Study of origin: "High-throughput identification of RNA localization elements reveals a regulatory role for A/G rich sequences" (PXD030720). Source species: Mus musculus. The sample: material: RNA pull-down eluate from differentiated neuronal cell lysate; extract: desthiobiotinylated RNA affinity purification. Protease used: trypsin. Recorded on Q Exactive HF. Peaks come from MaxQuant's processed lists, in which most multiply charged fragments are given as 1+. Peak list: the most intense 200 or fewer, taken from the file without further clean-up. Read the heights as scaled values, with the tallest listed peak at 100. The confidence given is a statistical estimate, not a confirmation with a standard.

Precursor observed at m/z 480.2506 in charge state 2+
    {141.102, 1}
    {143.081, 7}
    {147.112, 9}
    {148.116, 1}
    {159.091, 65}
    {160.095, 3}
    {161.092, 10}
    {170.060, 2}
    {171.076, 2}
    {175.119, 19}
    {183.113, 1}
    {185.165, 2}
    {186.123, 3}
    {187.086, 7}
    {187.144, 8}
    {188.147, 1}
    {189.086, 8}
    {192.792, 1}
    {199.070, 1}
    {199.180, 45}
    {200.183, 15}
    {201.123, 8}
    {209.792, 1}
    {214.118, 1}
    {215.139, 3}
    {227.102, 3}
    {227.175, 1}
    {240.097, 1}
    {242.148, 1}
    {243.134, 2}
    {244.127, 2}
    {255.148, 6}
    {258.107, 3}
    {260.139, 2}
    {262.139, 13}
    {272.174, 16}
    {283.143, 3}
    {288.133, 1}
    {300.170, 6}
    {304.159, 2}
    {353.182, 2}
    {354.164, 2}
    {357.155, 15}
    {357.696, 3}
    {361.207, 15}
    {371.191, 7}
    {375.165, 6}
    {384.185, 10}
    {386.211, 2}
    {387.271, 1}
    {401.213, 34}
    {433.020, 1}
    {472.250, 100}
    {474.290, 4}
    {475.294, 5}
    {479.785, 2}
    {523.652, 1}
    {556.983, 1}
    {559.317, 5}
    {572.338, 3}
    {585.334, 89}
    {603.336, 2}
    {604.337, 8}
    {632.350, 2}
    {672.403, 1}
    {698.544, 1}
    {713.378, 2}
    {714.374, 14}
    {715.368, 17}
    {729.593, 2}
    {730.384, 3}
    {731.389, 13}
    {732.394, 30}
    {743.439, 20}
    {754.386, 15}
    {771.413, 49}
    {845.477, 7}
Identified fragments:
ion	m/z
Imm-W	159.09
Imm-W+i	160.10
a2	161.09
b2-H2O	171.08
y1	175.12
b2	189.09
internal PE	227.10
internal TW-CO	260.14
internal WL-CO	272.17
internal TW	288.13
internal WL	300.17
y2	304.16
b3-H2O	357.16
b3	375.17
y3-NH3	384.19
y6²⁺	386.21
y3	401.21
y4	472.25
y5	585.33
y6-NH3	754.39
y6	771.41
Likeliest peptide: STWLAPER - 0.99
Elemental formula: C43H66N12O13
Monoisotopic mass: 958.4872 Da
Share of listed intensity explained: 58%
Taxon: Mus musculus
Stretches of unproven order: S1-T2